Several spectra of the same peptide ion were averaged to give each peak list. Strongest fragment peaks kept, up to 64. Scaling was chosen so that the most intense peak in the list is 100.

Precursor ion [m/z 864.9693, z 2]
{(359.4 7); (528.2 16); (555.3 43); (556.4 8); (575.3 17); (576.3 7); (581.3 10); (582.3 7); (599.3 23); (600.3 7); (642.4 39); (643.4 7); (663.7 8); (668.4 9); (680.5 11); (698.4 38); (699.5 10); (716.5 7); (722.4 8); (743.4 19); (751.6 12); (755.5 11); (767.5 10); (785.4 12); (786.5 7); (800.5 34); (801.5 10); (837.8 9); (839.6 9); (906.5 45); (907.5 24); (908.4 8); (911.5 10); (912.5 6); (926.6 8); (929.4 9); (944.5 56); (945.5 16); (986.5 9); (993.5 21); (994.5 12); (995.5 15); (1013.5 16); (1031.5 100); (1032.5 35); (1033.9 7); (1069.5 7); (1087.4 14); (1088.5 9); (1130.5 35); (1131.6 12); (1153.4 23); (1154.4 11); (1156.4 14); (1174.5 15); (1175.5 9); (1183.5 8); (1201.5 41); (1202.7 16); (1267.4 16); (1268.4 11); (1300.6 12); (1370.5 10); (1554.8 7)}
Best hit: SPLMVAVSSGGTSPVLAR, 99%
Modified residues: none
Elemental formula: C74H129N21O24S
Share of listed intensity explained: 69%
Protein: Siroheme synthase (cysG, P0AEA8)
Species: Escherichia coli
Peak labels: 555.3 is y(5), 642.4 is y(6), 743.4 is y(7), 800.5 is y(8), 944.5 is y(10), 1031.5 is y(11), 1130.5 is y(12), 1201.5 is y(13), 1300.6 is y(14), 716.5 is y(15)^2+, 528.2 is b(5), 599.3 is b(6), 698.4 is b(7), 785.4 is b(8), 929.4 is b(10), 986.5 is b(11), 1087.4 is b(12), 1174.5 is b(13), 1554.8 is b(17), 926.6 is y(10)-H2O, 1013.5 is y(11)-H2O, 1183.5 is y(13)-H2O, 581.3 is b(6)-H2O, 767.5 is b(8)-H2O, 911.5 is b(10)-H2O, 1069.5 is b(12)-H2O, 556.4 is y(5) iso1, 600.3 is b(6) iso1, 643.4 is y(6) iso1, 699.5 is b(7) iso1, 786.5 is b(8) iso1, 801.5 is y(8) iso1, 912.5 is b(10)-H2O iso1, 945.5 is y(10) iso1, 1032.5 is y(11) iso1, 1088.5 is b(12) iso1, 1131.6 is y(12) iso1, 1175.5 is b(13) iso1, 1202.7 is y(13) iso1

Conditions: The sample material stems from Escherichia coli. The data were collected using CID fragmentation. Fragment tolerance: 0.5 m/z.